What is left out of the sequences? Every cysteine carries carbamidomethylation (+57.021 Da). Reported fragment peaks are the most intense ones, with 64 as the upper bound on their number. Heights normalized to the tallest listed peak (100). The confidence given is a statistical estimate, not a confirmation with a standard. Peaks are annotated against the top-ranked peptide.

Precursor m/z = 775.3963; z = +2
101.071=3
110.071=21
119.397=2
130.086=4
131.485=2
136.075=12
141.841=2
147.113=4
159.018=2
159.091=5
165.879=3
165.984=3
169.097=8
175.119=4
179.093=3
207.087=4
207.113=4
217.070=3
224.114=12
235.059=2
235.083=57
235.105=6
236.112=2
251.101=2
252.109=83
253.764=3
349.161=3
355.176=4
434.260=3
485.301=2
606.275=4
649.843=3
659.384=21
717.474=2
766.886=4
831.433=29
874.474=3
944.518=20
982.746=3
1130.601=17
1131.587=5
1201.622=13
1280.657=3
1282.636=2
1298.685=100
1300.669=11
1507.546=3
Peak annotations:
| m/z | ion |
|---|---|
| 101.071 | immonium Q |
| 110.071 | immonium H |
| 159.091 | immonium W |
| 169.097 | internal PA |
| 175.119 | y1 |
| 224.114 | a2 |
| 235.083 | b2-NH3 |
| 252.109 | b2 |
| 349.161 | b3 |
| 355.176 | internal PAW |
| 606.275 | b5 |
| 649.843 | y12^2+ |
| 659.384 | y6 |
| 766.886 | precursor-NH3^2+ |
| 831.433 | y8 |
| 944.518 | y9 |
| 1130.601 | y10 |
| 1201.622 | y11 |
| 1298.685 | y12 |
Matches: {"NHPAWIGDLTAAQR": "firm"}
Modified residues: none | Elemental formula: C68H104N22O20 | Bond coverage: 7 of 13 | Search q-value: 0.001 | Protein match: Glucuronoxylanase XynC (ynfF, Q70K02) | Position in protein: 55-68 | Protein's organism: Bacillus amyloliquefaciens

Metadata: Source species: Bacillus amyloliquefaciens. Sample conditions: strain: Ba168 (CGMCC 6462); material: culture supernatant proteins; medium: inorganic nitrogen medium (glucose, ammonium sulfate); time: 72 h; extract: ammonium sulfate precipitate, tryptic digest. Protein digestion was performed with trypsin. The instrument used was Q Exactive.